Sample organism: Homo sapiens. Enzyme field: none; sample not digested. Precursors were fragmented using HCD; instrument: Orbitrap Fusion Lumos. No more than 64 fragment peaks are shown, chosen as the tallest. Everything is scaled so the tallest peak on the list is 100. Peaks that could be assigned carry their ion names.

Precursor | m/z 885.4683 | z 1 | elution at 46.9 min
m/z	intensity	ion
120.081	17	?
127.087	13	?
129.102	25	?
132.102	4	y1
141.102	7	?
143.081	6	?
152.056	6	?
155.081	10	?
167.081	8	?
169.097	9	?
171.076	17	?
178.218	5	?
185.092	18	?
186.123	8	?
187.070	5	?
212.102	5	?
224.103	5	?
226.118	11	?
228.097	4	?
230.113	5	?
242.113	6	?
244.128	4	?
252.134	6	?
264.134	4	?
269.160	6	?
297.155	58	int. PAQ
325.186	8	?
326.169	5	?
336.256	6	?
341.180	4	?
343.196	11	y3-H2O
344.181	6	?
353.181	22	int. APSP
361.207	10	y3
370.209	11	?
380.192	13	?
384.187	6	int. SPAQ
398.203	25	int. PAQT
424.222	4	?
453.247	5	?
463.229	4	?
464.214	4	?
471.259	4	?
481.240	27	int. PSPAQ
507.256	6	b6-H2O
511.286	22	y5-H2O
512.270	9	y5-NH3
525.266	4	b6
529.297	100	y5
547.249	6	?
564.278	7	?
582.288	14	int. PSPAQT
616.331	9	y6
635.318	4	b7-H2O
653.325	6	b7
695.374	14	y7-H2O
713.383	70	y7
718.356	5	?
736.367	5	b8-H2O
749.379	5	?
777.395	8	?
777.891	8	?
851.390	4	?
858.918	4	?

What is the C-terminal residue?
Leucine or isoleucine, written L/I.

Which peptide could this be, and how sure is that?
TAPSPAQTL, probability 99%

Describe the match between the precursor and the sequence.
Calculated m/z: 885.4676; error: +0.8 ppm.